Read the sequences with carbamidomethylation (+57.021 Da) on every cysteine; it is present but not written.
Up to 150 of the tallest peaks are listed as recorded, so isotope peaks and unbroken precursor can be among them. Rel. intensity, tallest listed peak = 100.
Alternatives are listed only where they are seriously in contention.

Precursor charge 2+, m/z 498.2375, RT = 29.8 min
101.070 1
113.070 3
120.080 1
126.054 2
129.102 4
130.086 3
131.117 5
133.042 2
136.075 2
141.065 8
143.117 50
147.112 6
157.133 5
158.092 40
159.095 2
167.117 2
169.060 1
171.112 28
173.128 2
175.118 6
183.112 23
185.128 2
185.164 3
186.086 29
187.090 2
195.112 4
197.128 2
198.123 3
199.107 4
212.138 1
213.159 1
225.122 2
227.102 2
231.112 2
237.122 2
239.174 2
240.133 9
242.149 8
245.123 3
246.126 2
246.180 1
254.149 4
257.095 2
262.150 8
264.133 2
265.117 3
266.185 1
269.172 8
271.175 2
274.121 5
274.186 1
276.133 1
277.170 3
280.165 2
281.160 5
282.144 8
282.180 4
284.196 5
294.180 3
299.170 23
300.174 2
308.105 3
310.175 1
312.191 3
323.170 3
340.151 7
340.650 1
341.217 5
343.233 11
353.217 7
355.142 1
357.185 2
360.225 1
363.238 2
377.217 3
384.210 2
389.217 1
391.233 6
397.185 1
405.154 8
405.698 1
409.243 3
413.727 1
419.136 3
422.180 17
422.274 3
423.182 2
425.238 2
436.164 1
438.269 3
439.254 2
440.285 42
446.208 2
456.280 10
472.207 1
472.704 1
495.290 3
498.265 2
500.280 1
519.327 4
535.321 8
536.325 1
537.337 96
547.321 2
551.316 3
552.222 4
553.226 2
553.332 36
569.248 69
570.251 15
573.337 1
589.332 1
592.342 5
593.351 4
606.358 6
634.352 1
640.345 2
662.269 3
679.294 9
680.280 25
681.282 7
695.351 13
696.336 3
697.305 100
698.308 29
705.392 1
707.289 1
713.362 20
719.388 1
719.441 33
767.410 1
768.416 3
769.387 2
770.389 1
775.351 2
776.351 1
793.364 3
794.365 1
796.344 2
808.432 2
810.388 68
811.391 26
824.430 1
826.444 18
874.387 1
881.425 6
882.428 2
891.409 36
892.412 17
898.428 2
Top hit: NALQFCSR
Probability correct: 0.99
Formula: C41H66N14O13S
Mass error: -5.0 ppm
Share of listed intensity explained: 45%
Backbone bonds with an ion: 7 of 7
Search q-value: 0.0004
Precursor neutral mass: 994.460 Da
Assignments: 101.070 immonium Q; 120.080 immonium F; 133.042 immonium C(cam); 157.133 int(AL-CO); 158.092 a2; 159.095 a2 isotope; 169.060 b2-NH3; 175.118 y1; 185.128 int(AL); 186.086 b2; 187.090 b2 isotope; 242.149 int(LQ); 245.123 y2-NH3; 262.150 y2; 271.175 a3; 276.133 int(QF); 281.160 b3-H2O; 282.144 b3-NH3; 299.170 b3; 300.174 b3 isotope; 308.105 int(FC); 340.151 y5-H2O^2+; 340.650 y5-H2O^2+ isotope; 389.217 int(LQF); 397.185 y6-NH3^2+; 405.154 y3-NH3; 405.698 y6^2+; 422.180 y3; 423.182 y3 isotope; 436.164 int(QFC); 552.222 y4-NH3; 553.226 y4-NH3 isotope; 569.248 y4; 570.251 y4 isotope; 679.294 y5-H2O; 680.280 y5-NH3; 681.282 y5-NH3 isotope; 697.305 y5; 698.308 y5 isotope; 793.364 y6-NH3; 794.365 y6-NH3 isotope; 810.388 y6; 811.391 y6 isotope; 881.425 y7; 882.428 y7 isotope

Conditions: The digest was prepared with trypsin. The mass spectrometer used was Orbitrap Fusion Lumos, with HCD as the fragmentation method.